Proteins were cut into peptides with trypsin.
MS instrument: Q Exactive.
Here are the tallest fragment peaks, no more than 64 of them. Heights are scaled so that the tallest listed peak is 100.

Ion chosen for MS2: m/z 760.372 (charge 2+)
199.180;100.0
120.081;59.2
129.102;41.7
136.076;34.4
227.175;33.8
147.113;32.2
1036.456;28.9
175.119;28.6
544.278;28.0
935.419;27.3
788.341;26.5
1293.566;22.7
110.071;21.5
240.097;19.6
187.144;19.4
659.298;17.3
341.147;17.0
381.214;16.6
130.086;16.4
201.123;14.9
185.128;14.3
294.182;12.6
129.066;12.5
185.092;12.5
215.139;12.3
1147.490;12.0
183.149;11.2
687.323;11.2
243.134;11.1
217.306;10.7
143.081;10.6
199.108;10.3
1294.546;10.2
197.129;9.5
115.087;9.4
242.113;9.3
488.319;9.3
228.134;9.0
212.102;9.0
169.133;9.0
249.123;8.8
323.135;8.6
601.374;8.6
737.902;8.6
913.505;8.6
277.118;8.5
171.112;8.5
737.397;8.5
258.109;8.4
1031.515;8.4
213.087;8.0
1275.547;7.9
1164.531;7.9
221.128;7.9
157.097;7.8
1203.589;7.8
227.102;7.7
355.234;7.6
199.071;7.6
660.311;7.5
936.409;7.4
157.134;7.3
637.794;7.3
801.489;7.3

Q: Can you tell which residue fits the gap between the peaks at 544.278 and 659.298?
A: It works out to 115.020, which fits aspartate (D) (residue mass 115.027).

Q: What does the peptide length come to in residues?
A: Length: 12 residues.

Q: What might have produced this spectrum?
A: LIEQTFEDYSFK
Probability correct: 99%

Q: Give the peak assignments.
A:
a2: 199.180
imm. F: 120.081
y1-H2O: 129.102
imm. Y: 136.076
b2: 227.175
y1: 147.113
y8: 1036.456
y4: 544.278
y7: 935.419
y6: 788.341
y10: 1293.566
internal EQ-H2O: 240.097
y5: 659.298
y3: 381.214
y1-NH3: 130.086
y2: 294.182
internal IE-CO: 215.139
y9-NH3: 1147.490
internal IE: 243.134
internal TF: 249.123
internal FE: 277.118
internal EQ: 258.109
y10-H2O: 1275.547
y9: 1164.531
internal TF-CO: 221.128

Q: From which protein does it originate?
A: Insulin-like growth factor 2 mRNA-binding protein 2a (igf2bp2a, A0A0B4J1B0), residues 139 to 150.

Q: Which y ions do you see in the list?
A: y1, y2, y3, y4, y5, y6, y7, y8, y9 and y10.